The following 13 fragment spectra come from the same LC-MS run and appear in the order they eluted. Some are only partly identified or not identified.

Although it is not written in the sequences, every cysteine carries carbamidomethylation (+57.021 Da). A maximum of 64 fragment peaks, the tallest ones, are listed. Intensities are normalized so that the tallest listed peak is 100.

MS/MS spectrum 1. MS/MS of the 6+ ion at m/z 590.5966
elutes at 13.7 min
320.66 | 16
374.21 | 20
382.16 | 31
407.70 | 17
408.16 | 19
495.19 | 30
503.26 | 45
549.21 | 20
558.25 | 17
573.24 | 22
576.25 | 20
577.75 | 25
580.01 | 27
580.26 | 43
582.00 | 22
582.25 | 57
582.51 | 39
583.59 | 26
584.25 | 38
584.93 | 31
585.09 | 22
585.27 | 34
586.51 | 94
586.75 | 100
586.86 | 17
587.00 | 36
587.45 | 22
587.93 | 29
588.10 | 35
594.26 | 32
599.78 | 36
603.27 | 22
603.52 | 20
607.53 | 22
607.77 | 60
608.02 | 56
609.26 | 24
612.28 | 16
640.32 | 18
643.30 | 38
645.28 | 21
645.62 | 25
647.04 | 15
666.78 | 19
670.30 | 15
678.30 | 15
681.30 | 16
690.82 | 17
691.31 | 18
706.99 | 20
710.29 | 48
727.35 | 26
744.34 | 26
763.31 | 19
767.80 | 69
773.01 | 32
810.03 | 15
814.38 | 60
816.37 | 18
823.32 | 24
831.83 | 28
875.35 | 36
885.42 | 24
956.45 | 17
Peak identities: {"320.66": "y5++", "374.21": "y3+", "382.16": "b8++", "407.70": "y7++", "503.26": "y4+", "640.32": "y5+", "645.62": "y18+++", "691.31": "y19+++", "727.35": "y6+", "763.31": "b8+", "773.01": "y22+++", "814.38": "y7+"}
Candidate: ASHGHSADSSR(cit)QSGTHHTESSSHGQAVSSHEQAR (uncertain) or ASHGHSADSSRQSGTHHTESSSHGQ(deam)AVSSHEQAR (outside chance) or ASHGHSADSSRQ(deam)SGTHHTESSSHGQAVSSHEQAR (outside chance) or ASHGHSADSSRQSGTHHTESSSHGQAVSSHEQAR picked at isotope +1 (outside chance)

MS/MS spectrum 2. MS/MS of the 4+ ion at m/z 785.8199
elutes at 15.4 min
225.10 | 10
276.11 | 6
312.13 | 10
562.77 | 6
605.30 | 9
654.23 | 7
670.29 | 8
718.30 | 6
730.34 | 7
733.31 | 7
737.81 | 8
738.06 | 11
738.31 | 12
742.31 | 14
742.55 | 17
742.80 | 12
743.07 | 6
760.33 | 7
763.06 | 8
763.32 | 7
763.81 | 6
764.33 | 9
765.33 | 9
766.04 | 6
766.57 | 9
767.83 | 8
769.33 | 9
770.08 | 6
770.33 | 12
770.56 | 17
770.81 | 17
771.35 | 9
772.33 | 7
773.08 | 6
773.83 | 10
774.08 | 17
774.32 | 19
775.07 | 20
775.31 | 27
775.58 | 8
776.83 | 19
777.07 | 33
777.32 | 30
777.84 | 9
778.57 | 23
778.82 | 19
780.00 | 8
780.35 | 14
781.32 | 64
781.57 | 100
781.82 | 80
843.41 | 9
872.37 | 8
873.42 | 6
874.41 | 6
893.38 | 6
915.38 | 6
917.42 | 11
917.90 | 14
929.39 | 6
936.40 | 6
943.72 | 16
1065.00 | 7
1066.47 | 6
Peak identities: {"312.13": "b3+", "562.77": "y11++", "605.30": "y6+", "654.23": "b12++", "730.34": "y14++", "742.31": "y28++++", "742.55": "y28++++ isotope", "742.80": "y28++++ 2nd isotope", "781.32": "prec-H2O++++", "781.57": "prec-NH3++++", "781.82": "prec-NH3++++ isotope", "843.41": "y8+", "917.42": "y18++", "943.72": "y27+++"}
Candidate: SSHSESSDSEVHSEASPTHSGHTHSQAGSR and a calcium ion in place of two protons (+37.947 Da), position not fixed by the fragments (uncertain)

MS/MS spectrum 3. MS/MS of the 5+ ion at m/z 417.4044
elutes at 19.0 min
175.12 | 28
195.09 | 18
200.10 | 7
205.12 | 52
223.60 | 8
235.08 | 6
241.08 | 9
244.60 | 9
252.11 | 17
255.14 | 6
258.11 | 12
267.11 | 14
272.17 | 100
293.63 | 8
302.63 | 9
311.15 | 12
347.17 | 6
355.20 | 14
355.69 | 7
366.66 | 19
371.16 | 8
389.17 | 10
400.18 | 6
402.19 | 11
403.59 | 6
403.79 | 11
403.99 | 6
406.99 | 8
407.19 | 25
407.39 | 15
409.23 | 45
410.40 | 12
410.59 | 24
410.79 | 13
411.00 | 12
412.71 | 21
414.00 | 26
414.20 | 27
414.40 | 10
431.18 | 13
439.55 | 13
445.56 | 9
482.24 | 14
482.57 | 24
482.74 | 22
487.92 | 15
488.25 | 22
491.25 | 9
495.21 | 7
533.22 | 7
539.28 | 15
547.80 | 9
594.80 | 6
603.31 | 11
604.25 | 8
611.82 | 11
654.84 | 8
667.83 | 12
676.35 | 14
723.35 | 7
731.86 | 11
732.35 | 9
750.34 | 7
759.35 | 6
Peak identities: {"175.12": "y1+", "195.09": "b3++", "200.10": "AQ internal", "205.12": "y3++", "223.60": "b4++", "235.08": "b2-NH3+", "252.11": "b2+", "255.14": "y2-NH3+", "258.11": "b5-H2O++", "267.11": "b5++", "272.17": "y2+", "293.63": "b6-H2O++", "302.63": "b6++", "347.17": "y6-NH3++", "355.69": "y6++", "366.66": "b7++", "371.16": "b3-H2O+", "389.17": "b3+", "409.23": "y3+", "414.00": "prec-NH3^5", "414.20": "prec-NH3^5 isotope", "414.40": "prec-NH3^5 2nd isotope", "431.18": "b8++", "482.24": "y8-H2O++", "482.74": "y8-NH3++", "491.25": "y8++", "495.21": "b9++", "533.22": "b5+", "539.28": "y9-NH3++", "547.80": "y9++", "603.31": "y10-NH3++", "604.25": "b6+", "611.82": "y10++", "667.83": "y11-NH3++", "676.35": "y11++", "731.86": "y12-NH3++", "750.34": "b14-H2O++", "759.35": "b14++"}
Candidate: NHHGSAQEQLRDGSR(cit)HPR (uncertain) or NHHGSAQEQLR(cit)DGSRHPR (uncertain)
The site of the modification is ambiguous.

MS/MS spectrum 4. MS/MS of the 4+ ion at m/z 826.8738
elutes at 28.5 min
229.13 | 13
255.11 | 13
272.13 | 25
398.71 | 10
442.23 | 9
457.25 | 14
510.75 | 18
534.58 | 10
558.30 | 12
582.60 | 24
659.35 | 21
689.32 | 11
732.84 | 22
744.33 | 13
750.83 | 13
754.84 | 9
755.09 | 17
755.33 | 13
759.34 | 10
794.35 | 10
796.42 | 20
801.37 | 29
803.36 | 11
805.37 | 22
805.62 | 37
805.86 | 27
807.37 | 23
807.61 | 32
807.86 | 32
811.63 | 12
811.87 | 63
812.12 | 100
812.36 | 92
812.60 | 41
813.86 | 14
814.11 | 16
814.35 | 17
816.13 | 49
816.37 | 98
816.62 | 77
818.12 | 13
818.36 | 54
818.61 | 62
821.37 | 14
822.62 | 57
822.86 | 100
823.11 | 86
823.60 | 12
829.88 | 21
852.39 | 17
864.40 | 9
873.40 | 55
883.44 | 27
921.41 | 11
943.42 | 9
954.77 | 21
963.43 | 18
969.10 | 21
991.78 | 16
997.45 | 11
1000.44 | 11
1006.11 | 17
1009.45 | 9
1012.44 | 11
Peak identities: {"229.13": "y4++", "272.13": "b6++", "398.71": "y7++", "442.23": "y8++", "457.25": "y4+", "510.75": "y9++", "534.58": "y14+++", "558.30": "y5+", "582.60": "y16+++", "659.35": "y6+", "689.32": "y12++", "732.84": "y13++", "796.42": "y7+", "801.37": "y14++", "807.37": "b22+++", "813.86": "b15-H2O++", "814.35": "b15-NH3++", "821.37": "y15-NH3++", "822.86": "b15++", "829.88": "y15++", "864.40": "y16-H2O++", "873.40": "y16++", "883.44": "y8+", "963.43": "b18++", "1000.44": "y18-NH3++"}
Candidate: GGRQGSYHEQSVDRSGHSGYHHSHTTPQGR picked at isotope +2 (outside chance) or GGRQGSYHEQ(deam)SVDRSGHSGYHHSHTTPQGR picked at isotope +1 (outside chance) or GGRQ(deam)GSYHEQSVDRSGHSGYHHSHTTPQGR picked at isotope +1 (outside chance)
Either deamidation, or the instrument picked a heavier isotope.

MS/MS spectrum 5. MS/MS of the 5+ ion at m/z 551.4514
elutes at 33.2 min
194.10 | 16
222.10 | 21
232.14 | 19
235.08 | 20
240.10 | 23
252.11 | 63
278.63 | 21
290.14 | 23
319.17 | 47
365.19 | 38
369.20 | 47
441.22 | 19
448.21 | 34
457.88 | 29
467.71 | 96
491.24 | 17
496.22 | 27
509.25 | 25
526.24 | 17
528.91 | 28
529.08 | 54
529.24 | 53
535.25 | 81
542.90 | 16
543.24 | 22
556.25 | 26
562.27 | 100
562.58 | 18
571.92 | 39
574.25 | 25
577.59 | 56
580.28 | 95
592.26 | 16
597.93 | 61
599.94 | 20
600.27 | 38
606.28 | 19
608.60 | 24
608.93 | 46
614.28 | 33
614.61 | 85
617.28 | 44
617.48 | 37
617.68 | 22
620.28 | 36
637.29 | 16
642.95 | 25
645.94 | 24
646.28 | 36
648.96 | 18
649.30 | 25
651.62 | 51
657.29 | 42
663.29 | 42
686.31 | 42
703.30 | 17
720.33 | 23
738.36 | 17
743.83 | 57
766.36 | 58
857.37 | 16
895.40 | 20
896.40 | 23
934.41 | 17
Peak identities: {"235.08": "b2-NH3+", "252.11": "b2+", "278.63": "y4++", "290.14": "y2+", "365.19": "b3+", "457.88": "y12+++", "467.71": "y8++", "491.24": "b5-H2O+", "496.22": "y13+++", "509.25": "b5+", "556.25": "y4+", "562.27": "b6-H2O+", "577.59": "y15+++", "580.28": "b6+", "620.28": "y16+++", "649.30": "y11-NH3++", "663.29": "y17+++", "686.31": "y12++", "738.36": "a7+", "743.83": "y13++", "766.36": "b7+", "857.37": "y15-NH3++", "895.40": "b8+", "896.40": "b8+ isotope", "934.41": "y8+"}
Candidate: NHLGSAWEQSR(cit)DGSRHPGSHHEDR (favoured) or NHLGSAWEQSRDGSRHPGSHHEDR picked at isotope +1 (outside chance) or NHLGSAWEQ(deam)SRDGSRHPGSHHEDR (outside chance)

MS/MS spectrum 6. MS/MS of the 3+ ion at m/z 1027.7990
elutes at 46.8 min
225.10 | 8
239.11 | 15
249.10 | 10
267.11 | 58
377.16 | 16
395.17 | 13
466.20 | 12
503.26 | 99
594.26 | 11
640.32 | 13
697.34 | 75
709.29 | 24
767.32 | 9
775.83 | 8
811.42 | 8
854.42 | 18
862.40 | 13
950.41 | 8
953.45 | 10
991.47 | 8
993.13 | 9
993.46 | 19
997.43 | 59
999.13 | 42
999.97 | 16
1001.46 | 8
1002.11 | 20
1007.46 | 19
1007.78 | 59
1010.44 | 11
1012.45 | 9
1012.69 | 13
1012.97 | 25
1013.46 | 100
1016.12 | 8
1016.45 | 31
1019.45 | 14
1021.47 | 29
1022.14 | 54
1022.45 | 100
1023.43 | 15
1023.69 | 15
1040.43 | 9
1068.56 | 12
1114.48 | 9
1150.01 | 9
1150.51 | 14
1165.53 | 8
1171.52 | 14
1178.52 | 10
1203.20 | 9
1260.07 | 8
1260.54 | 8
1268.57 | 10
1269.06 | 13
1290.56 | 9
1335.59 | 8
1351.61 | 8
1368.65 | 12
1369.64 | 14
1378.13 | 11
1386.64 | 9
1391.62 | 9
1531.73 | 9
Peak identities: {"239.11": "a2+", "249.10": "b2-H2O+", "267.11": "b2+", "377.16": "b3-H2O+", "395.17": "b3+", "466.20": "b4+", "503.26": "y5+", "594.26": "b5+", "640.32": "y6+", "697.34": "y7+", "709.29": "b6+", "767.32": "b14-NH3++", "775.83": "b14++", "1012.97": "y19-NH3++", "1013.46": "y19-NH3++ isotope", "1021.47": "y19++", "1114.48": "b20++"}
Candidate: HEQAQDSSRHSASQ(deam)YGQDTIRGHPGSSR picked at isotope +1 (favoured) or HEQAQDSSRHSASQYGQ(deam)DTIRGHPGSSR picked at isotope +1 (outside chance)

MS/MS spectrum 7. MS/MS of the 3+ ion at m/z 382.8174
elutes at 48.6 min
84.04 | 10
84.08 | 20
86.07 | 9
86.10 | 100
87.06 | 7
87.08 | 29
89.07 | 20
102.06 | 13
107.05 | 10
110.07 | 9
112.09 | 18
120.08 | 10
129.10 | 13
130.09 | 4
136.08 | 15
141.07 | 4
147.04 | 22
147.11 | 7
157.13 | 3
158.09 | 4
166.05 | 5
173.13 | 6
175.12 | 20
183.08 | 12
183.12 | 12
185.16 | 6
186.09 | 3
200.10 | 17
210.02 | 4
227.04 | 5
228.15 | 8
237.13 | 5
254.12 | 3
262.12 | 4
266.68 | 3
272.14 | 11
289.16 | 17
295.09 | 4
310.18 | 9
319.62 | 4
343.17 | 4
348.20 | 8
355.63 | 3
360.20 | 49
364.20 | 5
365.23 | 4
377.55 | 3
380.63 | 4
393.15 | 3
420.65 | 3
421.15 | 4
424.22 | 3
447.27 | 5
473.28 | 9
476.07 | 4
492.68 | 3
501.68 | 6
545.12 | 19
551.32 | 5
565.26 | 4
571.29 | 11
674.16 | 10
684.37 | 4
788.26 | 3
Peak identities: {"84.04": "Imm-E-H2O", "86.10": "Imm-L/I", "87.06": "Imm-N", "102.06": "Imm-E", "112.09": "Imm-R-NH3", "136.08": "Imm-Y", "158.09": "y1-NH3+", "175.12": "y1+", "183.08": "b2-NH3+", "186.09": "AN internal", "200.10": "b2+", "272.14": "y2-NH3+", "289.16": "y2+", "343.17": "y3-NH3+", "360.20": "y3+", "473.28": "y4+", "545.12": "b4+", "674.16": "b5+"}
Candidate: AQYEEIANR with an iron(III) ion in place of three protons (+52.911 Da); the site is not settled (probable)

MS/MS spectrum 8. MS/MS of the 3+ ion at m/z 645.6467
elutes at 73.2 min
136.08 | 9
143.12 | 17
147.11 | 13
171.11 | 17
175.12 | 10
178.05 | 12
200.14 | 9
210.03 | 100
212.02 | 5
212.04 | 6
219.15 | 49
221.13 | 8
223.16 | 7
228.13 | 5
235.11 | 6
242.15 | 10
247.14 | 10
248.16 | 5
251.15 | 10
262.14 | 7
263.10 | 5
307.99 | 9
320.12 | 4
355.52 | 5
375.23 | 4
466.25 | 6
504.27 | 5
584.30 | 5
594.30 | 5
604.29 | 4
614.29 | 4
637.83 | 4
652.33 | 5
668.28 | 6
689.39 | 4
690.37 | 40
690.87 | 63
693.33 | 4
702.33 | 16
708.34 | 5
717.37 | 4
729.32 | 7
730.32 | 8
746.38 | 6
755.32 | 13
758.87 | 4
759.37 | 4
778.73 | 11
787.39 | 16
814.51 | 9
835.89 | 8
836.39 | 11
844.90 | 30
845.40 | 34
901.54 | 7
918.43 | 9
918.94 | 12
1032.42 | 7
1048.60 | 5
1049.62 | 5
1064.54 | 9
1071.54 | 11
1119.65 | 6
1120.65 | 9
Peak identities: {"147.11": "y1+", "219.15": "a2+", "247.14": "b2+", "262.14": "y2+", "320.12": "FN(deam)G internal", "375.23": "y3+", "504.27": "y4+", "693.33": "y13-H2O++", "702.33": "y13++", "758.87": "y14++", "759.37": "y14++ isotope", "787.39": "y15++", "835.89": "y16-H2O++", "836.39": "y16-H2O++ isotope", "844.90": "y16++", "845.40": "y16++ isotope", "918.43": "y17++", "918.94": "y17++ isotope", "1071.54": "y10+"}
Candidate: VFN(deam)GLSNMGSHTGKELDK (probable)
Bonds covered: 10 of 17

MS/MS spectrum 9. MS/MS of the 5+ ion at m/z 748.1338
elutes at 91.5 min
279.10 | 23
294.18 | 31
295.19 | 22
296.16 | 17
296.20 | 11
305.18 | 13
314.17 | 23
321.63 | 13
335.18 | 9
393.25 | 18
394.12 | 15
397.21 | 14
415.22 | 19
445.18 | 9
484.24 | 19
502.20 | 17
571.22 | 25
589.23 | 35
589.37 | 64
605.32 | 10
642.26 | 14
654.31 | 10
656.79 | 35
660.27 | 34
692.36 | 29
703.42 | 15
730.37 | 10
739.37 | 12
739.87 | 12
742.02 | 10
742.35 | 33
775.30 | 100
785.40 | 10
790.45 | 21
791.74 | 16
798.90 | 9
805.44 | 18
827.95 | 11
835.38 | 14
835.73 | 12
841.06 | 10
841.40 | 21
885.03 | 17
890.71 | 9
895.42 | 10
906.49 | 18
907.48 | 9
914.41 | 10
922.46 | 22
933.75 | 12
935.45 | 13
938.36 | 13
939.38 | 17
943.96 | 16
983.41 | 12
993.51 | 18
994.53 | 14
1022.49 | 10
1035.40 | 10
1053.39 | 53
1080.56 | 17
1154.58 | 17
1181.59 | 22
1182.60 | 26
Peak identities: {"279.10": "DY internal", "294.18": "y2+", "295.19": "y5++", "296.20": "PVV internal", "321.63": "b7-H2O++", "393.25": "y3+", "394.12": "DYD internal", "445.18": "b4+", "571.22": "b6-H2O+", "589.23": "b6+", "589.37": "y5+", "642.26": "b7-H2O+", "660.27": "b7+", "703.42": "y6+", "775.30": "b8+", "790.45": "y7+", "841.06": "y23+++", "841.40": "y23+++ isotope", "895.42": "y24+++", "933.75": "y25+++", "935.45": "y17-NH3++", "938.36": "b9+", "943.96": "y17++", "1022.49": "y18++", "1053.39": "b10+", "1154.58": "y10+"}
Candidate: HGSYGSADYDYGESGFR(cit)HSQHGSVSYNSNPVVFK (favoured) or HGSYGSADYDYGESGFRHSQHGSVSYNSNPVVFK picked at isotope +1 (outside chance)
Either deamidation, or the instrument picked a heavier isotope.

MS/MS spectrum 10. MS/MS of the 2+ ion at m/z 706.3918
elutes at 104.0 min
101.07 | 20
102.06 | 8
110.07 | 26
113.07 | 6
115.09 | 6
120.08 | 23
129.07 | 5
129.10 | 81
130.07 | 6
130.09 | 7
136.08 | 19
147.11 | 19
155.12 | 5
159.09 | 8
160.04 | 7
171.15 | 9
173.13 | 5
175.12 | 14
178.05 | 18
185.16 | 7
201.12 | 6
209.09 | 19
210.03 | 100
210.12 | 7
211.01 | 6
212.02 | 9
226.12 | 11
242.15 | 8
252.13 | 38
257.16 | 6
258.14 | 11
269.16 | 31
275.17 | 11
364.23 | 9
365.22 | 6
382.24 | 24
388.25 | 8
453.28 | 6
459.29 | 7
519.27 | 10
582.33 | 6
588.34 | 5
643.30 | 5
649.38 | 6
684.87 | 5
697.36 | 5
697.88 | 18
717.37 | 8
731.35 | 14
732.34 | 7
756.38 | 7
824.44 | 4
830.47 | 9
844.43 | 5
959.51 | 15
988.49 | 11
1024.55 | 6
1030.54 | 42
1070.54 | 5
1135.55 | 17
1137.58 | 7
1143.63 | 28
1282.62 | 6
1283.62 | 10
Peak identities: {"101.07": "Imm-Q", "102.06": "Imm-E", "113.07": "a1+", "129.10": "y1-H2O+", "130.09": "y1-NH3+", "147.11": "y1+", "252.13": "b2-NH3+", "257.16": "y2-H2O+", "258.14": "y2-NH3+", "269.16": "b2+", "275.17": "y2+", "364.23": "b3-H2O+", "365.22": "b3-NH3+", "382.24": "b3+", "388.25": "y3+", "453.28": "b4+", "459.29": "y4+", "582.33": "b5+", "588.34": "y5+", "697.88": "prec-NH3++", "717.37": "y6+", "824.44": "b7+", "830.47": "y7+", "959.51": "y8+", "1024.55": "b9+", "1030.54": "y9+", "1143.63": "y10+"}
Candidate: (+26)-NKLAELEEALQK (probable)
Bonds covered: 10 of 11

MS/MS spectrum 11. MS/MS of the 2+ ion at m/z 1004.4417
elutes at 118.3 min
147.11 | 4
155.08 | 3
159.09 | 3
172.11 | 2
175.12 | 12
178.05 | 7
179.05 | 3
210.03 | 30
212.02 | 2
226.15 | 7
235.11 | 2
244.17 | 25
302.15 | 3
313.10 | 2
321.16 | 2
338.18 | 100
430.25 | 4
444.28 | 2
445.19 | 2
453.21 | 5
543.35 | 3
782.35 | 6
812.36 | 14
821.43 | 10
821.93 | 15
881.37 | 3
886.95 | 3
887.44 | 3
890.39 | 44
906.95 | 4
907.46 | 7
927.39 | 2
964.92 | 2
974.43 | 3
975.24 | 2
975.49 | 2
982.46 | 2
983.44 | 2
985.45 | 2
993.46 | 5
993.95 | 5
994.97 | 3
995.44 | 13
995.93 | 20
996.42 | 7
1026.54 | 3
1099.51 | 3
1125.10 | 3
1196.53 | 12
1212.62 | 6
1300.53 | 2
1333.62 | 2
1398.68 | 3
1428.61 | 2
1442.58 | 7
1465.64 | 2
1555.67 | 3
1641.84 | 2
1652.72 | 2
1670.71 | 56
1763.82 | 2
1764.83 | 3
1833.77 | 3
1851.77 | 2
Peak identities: no ion series assigned
Candidate: no confident match

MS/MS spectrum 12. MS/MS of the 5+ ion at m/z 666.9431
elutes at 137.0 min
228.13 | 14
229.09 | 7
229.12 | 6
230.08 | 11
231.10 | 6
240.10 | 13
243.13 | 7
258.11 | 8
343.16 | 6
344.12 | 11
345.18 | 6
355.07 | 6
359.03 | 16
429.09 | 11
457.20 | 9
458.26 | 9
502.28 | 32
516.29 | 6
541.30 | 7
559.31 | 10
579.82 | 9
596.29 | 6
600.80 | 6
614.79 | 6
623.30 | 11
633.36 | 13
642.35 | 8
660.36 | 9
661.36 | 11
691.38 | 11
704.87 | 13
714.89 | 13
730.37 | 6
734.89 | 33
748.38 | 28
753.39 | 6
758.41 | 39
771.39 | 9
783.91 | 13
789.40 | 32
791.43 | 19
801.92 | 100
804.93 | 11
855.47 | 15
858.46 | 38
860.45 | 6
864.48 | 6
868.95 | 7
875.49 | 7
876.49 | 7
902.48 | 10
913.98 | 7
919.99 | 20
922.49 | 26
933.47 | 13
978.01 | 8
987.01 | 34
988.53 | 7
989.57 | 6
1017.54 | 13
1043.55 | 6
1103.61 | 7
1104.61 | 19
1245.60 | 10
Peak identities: no ion series assigned
Candidate: unassigned

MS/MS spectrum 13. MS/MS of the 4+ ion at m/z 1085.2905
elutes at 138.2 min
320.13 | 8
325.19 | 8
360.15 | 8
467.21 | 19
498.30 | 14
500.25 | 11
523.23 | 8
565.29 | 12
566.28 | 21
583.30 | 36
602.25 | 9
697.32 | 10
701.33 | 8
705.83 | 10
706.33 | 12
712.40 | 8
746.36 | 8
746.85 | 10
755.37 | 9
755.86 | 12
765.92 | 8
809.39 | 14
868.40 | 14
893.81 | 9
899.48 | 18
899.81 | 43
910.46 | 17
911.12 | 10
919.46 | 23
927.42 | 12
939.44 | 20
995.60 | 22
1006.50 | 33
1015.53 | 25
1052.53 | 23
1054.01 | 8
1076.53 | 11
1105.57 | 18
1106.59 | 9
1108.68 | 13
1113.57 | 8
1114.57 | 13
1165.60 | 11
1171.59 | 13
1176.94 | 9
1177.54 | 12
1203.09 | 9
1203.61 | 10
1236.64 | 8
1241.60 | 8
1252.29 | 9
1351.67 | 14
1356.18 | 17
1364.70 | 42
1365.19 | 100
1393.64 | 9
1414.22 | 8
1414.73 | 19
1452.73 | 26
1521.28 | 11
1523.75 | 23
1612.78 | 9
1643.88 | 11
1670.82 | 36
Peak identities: {"320.13": "b3-NH3+", "325.19": "PNL internal", "360.15": "PFD internal", "467.21": "b4-NH3+", "498.30": "y4+", "565.29": "b5-H2O+", "566.28": "b5-NH3+", "583.30": "b5+", "697.32": "y11++", "705.83": "b13++", "706.33": "b13++ isotope", "746.36": "b14-H2O++", "746.85": "b14-NH3++", "755.37": "b14++", "755.86": "b14++ isotope", "809.39": "b7+", "910.46": "y22+++", "1176.94": "y30+++", "1203.09": "y19++", "1252.29": "y32+++", "1356.18": "y22-H2O++", "1365.19": "y22++", "1393.64": "y11+", "1414.73": "y23++", "1521.28": "y25++"}
Candidate: QHAFVPEPFDGANVVPNLWLHSFEVIN(deam)DLNHWDHITK picked at isotope +1 (outside chance) or QHAFVPEPFDGANVVPNLWLHSFEVINDLN(deam)HWDHITK picked at isotope +1 (outside chance) or QHAFVPEPFDGANVVPNLWLHSFEVINDLNHWDHITK picked at isotope +2 (outside chance)
Either deamidation, or the instrument picked a heavier isotope.

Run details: This sample is of Homo sapiens origin. The study examines how the respiratory sensitizer phthalic anhydride chemically modifies proteins in a reconstructed human epidermis model. Epidermis samples topically exposed to 13C-labelled phthalic anhydride were analysed by shotgun proteomics to find haptenated residues, alongside a control sample. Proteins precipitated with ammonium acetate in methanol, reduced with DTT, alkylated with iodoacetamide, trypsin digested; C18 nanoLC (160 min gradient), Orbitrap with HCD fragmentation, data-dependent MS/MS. The sample: material: reconstructed human epidermis. Proteolysis was carried out with trypsin. Run on Q Exactive HF.